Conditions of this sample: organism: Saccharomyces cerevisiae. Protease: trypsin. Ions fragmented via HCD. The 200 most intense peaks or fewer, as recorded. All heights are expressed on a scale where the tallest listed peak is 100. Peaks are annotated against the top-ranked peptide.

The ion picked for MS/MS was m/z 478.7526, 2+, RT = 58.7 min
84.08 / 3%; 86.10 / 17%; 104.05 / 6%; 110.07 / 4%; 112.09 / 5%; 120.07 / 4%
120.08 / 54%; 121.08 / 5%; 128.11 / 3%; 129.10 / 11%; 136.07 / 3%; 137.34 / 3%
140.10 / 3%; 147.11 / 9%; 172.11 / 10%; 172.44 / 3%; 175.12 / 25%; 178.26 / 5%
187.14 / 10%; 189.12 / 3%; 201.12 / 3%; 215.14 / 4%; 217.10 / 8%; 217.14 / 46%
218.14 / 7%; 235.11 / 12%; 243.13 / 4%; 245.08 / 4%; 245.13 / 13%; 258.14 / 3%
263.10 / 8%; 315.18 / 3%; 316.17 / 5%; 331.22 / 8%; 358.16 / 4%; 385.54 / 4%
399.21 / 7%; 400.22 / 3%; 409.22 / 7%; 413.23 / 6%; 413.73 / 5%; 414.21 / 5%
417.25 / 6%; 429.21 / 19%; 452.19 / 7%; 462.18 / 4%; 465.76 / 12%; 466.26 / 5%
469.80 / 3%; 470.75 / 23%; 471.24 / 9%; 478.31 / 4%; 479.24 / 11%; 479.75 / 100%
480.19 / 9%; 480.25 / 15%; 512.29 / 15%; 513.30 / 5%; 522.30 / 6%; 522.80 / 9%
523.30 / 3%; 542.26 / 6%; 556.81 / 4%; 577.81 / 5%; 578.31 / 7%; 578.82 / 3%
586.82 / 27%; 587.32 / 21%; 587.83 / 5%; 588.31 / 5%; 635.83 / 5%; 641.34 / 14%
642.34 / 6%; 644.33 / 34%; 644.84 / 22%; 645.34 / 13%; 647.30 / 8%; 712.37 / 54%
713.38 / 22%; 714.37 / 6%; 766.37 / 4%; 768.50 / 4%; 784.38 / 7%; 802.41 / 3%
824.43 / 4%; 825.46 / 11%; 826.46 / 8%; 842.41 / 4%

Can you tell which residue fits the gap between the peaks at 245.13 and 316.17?
A difference of 71.04 is observed; it matches alanine (A), residue mass 71.04.

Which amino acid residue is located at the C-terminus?
It is arginine (R).

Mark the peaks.
y6 (712.37), a2 (217.14), y1 (175.12), y6 13C (713.38), L/I immonium (86.10), y4 (512.29), y5 (641.34), b2 (245.13), y7 (825.46), y7 13C (826.46), y3 (399.21), a2 13C (218.14), y7++ (413.23), y5 13C (642.34), M immonium (104.05), y6 13C2 (714.37), y7++ 13C (413.73), y4 13C (513.30), b3 (316.17), R-NH3 immonium (112.09), H immonium (110.07)

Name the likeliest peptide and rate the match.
{"MLAELSHR": "99%"}

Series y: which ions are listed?
y1, y3, y4, y5, y6 and y7.